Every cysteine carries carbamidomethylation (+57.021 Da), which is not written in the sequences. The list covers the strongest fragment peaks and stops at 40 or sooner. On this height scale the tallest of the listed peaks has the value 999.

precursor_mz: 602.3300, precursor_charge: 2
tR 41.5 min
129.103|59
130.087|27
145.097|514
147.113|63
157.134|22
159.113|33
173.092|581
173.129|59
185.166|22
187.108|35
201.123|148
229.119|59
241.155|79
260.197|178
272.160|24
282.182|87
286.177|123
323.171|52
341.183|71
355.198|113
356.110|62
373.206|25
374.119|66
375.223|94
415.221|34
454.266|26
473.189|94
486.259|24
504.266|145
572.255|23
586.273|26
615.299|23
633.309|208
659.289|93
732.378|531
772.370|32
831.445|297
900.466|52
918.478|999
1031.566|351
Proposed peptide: TAISVVEEDLK
Confidence: 99%
Other candidates: nothing close
PTMs: none
Formula: C52H90N12O20
Cleavages seen: 9 of 10
Protein: Transport and Golgi organization protein 1 homolog (MIA3, Q5JRA6)
Protein positions: 1462-1472
Taxon: Homo sapiens
Order not shown by the fragments: T1-A2
Peak assignments:
y1-H2O: 129.103
y1-NH3: 130.087
a2: 145.097
y1: 147.113
internal SV-CO: 159.113
b2: 173.092
internal IS-CO: 173.129
internal SV: 187.108
internal IS: 201.123
internal VE: 229.119
y2: 260.197
internal AIS: 272.160
b3: 286.177
b4-H2O: 355.198
internal EED-H2O: 356.110
b4: 373.206
internal EED: 374.119
y3: 375.223
internal SVVE: 415.221
b5-H2O: 454.266
internal VEED: 473.189
y4-H2O: 486.259
y4: 504.266
y5-H2O: 615.299
y5: 633.309
y6: 732.378
y7: 831.445
y8-H2O: 900.466
y8: 918.478
y9: 1031.566

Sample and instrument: Species of origin: Homo sapiens. The spectra were recorded with HCD fragmentation.